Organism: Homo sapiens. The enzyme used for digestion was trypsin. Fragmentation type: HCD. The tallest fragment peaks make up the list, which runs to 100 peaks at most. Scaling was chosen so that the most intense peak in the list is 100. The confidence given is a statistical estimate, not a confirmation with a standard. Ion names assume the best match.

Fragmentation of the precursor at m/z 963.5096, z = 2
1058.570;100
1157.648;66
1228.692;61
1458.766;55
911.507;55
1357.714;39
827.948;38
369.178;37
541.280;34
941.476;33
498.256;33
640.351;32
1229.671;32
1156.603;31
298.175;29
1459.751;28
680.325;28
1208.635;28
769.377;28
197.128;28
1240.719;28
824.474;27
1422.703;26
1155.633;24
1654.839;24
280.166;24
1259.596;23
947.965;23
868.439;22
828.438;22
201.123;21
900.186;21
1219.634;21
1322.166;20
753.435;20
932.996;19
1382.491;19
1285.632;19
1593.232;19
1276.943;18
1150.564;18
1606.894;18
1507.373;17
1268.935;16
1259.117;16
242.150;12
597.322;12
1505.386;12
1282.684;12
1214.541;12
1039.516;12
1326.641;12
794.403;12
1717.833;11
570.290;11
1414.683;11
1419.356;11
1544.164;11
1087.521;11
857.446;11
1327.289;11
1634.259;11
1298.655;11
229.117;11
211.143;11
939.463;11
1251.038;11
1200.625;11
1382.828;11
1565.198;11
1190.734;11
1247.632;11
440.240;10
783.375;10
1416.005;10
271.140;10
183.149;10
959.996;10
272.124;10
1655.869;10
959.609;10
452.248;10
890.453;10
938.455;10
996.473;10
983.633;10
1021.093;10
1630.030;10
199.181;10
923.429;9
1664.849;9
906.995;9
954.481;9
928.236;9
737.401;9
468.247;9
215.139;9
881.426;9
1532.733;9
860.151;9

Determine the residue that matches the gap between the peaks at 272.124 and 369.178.
The distance between the peaks is 97.054, which fits the residue mass of proline (P), 97.053.

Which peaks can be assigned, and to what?
mz,ion
440.240,y_4
541.280,y_5
640.351,y_6
753.435,y_7
824.474,y_8
911.507,y_9
1058.570,y_10
1157.648,y_11
1228.692,y_12
1357.714,y_13
1458.766,y_14
827.948,y_16^2
272.124,b_2
369.178,b_3
468.247,b_4
769.377,b_7
868.439,b_8
680.325,b_6-18
280.166,internal PVT-18
298.175,internal PVT
498.256,internal PVTEA
597.322,internal PVTEAV

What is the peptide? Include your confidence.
{"(carb)-DLPVTEAVFSALVTGHAR": "99%"}

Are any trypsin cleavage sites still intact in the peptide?
No missed sites.

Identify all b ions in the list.
b2, b3, b4, b7 and b8.

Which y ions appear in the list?
y4, y5, y6, y7, y8, y9, y10, y11, y12, y13, y14 and y16.

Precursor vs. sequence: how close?
m/z calculated: 963.5076. Resulting error: +2.1 ppm.